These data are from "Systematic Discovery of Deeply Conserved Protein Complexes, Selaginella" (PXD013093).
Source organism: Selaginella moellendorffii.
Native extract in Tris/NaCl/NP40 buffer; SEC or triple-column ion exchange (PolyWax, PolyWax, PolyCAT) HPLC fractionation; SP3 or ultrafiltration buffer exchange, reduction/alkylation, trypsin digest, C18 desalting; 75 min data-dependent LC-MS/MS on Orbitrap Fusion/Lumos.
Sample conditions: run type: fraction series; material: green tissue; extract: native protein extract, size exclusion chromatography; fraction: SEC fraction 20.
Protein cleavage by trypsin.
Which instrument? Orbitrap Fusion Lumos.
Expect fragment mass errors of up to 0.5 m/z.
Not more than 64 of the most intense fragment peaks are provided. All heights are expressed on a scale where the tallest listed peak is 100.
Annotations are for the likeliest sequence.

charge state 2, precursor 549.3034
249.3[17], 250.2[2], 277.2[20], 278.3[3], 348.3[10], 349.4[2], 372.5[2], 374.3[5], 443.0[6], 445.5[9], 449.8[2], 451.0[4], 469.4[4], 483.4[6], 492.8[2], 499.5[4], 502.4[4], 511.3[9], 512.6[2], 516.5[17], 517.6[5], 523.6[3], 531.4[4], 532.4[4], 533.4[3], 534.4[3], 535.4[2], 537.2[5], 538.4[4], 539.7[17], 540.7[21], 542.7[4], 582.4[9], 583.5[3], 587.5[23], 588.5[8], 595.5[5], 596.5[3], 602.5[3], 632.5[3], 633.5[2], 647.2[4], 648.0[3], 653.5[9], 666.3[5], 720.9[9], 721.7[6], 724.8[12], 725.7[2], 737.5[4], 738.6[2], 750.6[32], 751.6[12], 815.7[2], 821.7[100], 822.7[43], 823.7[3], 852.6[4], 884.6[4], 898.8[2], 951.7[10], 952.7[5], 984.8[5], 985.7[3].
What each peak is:
y3+	374.3
y4+	445.5
y5+	516.5
y6+	587.5
y7+	750.6
y8+	821.7
y9+	984.8
b2+	277.2
b3+	348.3
b4+	511.3
b5+	582.4
b6+	653.5
b8+	852.6
b9+	951.7
y5-NH3+	499.5
a2+	249.3
a4+	483.4
p-H2O++	540.7
y5+ M+1	517.6
b5+ M+1	583.5
y6+ M+1	588.5
y7+ M+1	751.6
y8+ M+1	822.7
b9+ M+1	952.7
y9+ M+1	985.7
Possible identities:
#1 IYAYAAAQVK - 99%
Chemical formula: C52H80N12O14; Monoisotopic mass: 1096.5917 Da; Precursor mass error: +0.5 ppm; Bond coverage: 9 of 9; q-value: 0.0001; Neutral mass: 1096.592 Da